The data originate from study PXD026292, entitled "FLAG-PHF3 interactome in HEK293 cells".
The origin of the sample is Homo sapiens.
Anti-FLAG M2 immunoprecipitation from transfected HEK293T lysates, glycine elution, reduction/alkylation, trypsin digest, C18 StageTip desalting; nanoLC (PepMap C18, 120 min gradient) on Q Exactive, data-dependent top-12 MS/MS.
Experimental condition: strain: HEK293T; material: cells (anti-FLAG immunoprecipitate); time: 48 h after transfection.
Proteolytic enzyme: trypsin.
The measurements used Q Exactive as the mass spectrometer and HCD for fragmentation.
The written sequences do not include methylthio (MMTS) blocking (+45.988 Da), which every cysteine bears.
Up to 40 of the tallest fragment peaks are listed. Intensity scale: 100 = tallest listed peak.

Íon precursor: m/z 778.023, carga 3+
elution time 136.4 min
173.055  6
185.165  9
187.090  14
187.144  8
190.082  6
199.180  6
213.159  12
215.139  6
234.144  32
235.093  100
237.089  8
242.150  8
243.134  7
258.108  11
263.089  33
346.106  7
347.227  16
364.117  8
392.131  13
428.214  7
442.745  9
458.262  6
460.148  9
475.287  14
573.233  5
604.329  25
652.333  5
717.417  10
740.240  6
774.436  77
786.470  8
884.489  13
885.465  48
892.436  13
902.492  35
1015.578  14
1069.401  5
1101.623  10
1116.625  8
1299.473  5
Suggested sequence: CIESNM[Oxidation]LTDM[Oxidation]TLQGIEQISK
ID confidence: high
PTMs: oxidation on M6 and oxidation on M10
Monoisotopic mass: 2331.0466 Da
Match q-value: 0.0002
Protein: DNA-directed RNA polymerase II subunit RPB1 (POLR2A, P24928)
Protein positions: 1287-1306
Protein's organism: Homo sapiens
Neutral mass: 2331.047 Da
Order not fixed by the main ion series: C1-I2, S4-M6, L7-D9, S19-K20
Ion assignments:
m/z 187.14: int(LT-CO)
m/z 215.14: int(LT)
m/z 234.14: y2
m/z 235.09: a2
m/z 242.15: int(LQ)
m/z 243.13: int(IE)
m/z 258.11: int(EQ)
m/z 263.09: b2
m/z 346.11: int(TDM[Oxidation]-H2O)
m/z 347.23: y3
m/z 364.12: int(TDM[Oxidation])
m/z 392.13: b3
m/z 428.21: int(QGIE)
m/z 442.75: y8-H2O++
m/z 458.26: y4-NH3
m/z 475.29: y4
m/z 604.33: y5
m/z 717.42: y6
m/z 740.24: b6
m/z 774.44: y7
m/z 884.49: y8-H2O
m/z 885.47: y8-NH3
m/z 902.49: y8
m/z 1015.58: y9
m/z 1069.40: b9
m/z 1116.63: y10
m/z 1299.47: b11-H2O